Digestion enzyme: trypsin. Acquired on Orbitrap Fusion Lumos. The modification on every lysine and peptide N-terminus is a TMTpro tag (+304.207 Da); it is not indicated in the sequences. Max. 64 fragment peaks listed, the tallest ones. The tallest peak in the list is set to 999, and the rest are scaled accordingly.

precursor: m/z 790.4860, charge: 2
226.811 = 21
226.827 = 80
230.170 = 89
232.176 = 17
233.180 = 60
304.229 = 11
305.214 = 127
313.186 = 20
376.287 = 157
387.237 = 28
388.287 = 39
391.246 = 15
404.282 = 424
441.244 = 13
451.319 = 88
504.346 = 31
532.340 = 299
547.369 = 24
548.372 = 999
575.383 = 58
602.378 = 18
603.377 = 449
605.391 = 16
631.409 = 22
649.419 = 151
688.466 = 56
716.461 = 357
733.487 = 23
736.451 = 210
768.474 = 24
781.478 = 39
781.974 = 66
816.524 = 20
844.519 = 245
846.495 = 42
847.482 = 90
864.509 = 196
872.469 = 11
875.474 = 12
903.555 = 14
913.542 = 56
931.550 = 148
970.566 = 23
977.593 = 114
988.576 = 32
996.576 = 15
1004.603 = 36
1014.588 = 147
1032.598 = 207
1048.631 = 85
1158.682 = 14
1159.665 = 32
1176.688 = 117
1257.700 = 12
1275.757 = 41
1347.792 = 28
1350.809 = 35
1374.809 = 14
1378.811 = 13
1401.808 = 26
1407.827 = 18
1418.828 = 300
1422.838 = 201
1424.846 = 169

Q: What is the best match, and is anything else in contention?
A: VQAIQSTPK - confident, 99%

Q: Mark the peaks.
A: 305.21 intact tag, 313.19 int QAI, 376.29 a1, 404.28 b1, 441.24 int QAIQ, 451.32 y1, 504.35 a2, 532.34 b2, 548.37 y2, 575.38 a3, 603.38 b3, 631.41 y3-H2O, 649.42 y3, 688.47 a4, 716.46 b4, 736.45 y4, 781.48 precursor-H2O++, 781.97 precursor-NH3++, 816.52 a5, 844.52 b5, 846.50 y5-H2O, 847.48 y5-NH3, 864.51 y5, 903.56 a6, 913.54 b6-H2O, 931.55 b6, 977.59 y6, 1004.60 a7, 1014.59 b7-H2O, 1032.60 b7, 1048.63 y7, 1158.68 y8-H2O, 1159.67 y8-NH3, 1176.69 y8

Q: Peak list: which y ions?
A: y1, y2, y3, y4, y5, y6, y7 and y8.

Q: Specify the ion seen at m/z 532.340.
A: The peak at m/z 532.340 belongs to b2, i.e. the first 2 residues (VQ), charge 1+.

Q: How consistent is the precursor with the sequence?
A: Using the theoretical m/z of 790.4868, one obtains an error of -1.0 ppm.